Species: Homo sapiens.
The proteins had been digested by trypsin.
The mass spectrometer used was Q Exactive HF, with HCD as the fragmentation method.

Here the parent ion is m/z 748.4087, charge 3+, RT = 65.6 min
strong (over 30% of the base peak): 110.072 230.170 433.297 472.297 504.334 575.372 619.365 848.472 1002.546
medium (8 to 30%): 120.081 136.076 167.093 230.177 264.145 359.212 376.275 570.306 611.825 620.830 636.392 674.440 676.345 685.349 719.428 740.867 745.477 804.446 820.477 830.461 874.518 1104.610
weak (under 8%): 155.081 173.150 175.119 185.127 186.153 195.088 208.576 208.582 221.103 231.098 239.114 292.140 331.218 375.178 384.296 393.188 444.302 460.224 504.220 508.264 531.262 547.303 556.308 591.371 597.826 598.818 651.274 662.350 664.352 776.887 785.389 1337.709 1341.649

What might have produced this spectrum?
[+229.1629]-ELFQTPGHTEEAVAAGK[+229.1629], very strong, 99%

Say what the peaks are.
- imm(H), 110.07
- intact tag, 230.17
- y4, 575.37
- b5, 848.47
- y3, 504.33
- y2, 433.30
- b3, 619.37
- b7, 1002.55
- b2, 472.30
- b1, 359.21
- y5, 674.44
- y1, 376.28
- y6, 745.48
- imm(F), 120.08
- b5-H2O, 830.46
- a5, 820.48
- b9-H2O++, 611.83
- b8++, 570.31
- y7, 874.52
- b10-H2O++, 676.35
- b11-H2O++, 740.87
- int GH-CO, 167.09
- b10++, 685.35
- y9, 1104.61
- b9++, 620.83
- a2, 444.30
- a3, 591.37
- int HT, 239.11
- int PGH, 292.14
- a1, 331.22
- int HT-H2O, 221.10
- int TE, 231.10
- int GH, 195.09
- b12++, 785.39
- int PGHTEE, 651.27
- int TPGH, 393.19
- int PG, 155.08